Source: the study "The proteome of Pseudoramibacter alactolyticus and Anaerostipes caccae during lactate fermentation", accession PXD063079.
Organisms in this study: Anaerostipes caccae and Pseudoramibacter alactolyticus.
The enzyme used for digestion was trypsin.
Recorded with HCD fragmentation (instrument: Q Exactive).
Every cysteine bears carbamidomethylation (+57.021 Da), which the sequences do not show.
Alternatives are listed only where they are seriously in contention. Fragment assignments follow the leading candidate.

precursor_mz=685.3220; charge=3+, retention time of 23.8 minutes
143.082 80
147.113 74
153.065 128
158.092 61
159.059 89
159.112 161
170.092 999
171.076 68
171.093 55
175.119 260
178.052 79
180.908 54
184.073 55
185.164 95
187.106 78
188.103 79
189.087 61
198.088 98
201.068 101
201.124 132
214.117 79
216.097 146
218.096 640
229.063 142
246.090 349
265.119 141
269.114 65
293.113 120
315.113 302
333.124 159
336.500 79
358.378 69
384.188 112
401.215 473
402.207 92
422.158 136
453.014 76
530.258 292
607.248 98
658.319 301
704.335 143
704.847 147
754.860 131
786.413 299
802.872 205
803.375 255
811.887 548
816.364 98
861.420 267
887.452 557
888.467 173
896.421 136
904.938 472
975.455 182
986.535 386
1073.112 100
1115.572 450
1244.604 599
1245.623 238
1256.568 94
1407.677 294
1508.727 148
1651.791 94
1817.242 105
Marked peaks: {"158.09": "y1-NH3", "159.11": "internal SV-CO", "175.12": "y1", "187.11": "internal SV", "188.10": "internal NT-CO", "198.09": "internal NT-H2O", "201.12": "internal VT", "214.12": "internal VN", "216.10": "internal NT", "218.10": "a2", "229.06": "b2-NH3", "246.09": "b2", "265.12": "internal TY", "293.11": "internal YE", "315.11": "b3-H2O", "333.12": "b3", "384.19": "y3-NH3", "401.22": "y3", "422.16": "internal YEE", "530.26": "y4", "658.32": "y5", "704.34": "y11^2", "754.86": "y12^2", "786.41": "y6", "802.87": "y13-H2O^2", "803.38": "y13-NH3^2", "811.89": "y13^2", "861.42": "y14^2", "887.45": "y7", "896.42": "y15-NH3^2", "904.94": "y15^2", "986.54": "y8", "1115.57": "y9", "1244.60": "y10", "1407.68": "y11", "1508.73": "y12"}
Likeliest peptide: NMSVNTYEEVTKQEPER
Chance of being right: 0.99
Mods: none
Calculated mass: 2052.9422 Da
Error: +0.9 ppm
Intensity explained: 71%
Backbone bonds with an ion: 14 of 16
Protein match: Large ribosomal subunit protein uL2 (rplB, E6MHM3)
Stretches of unproven order: N1-M2, P15-E16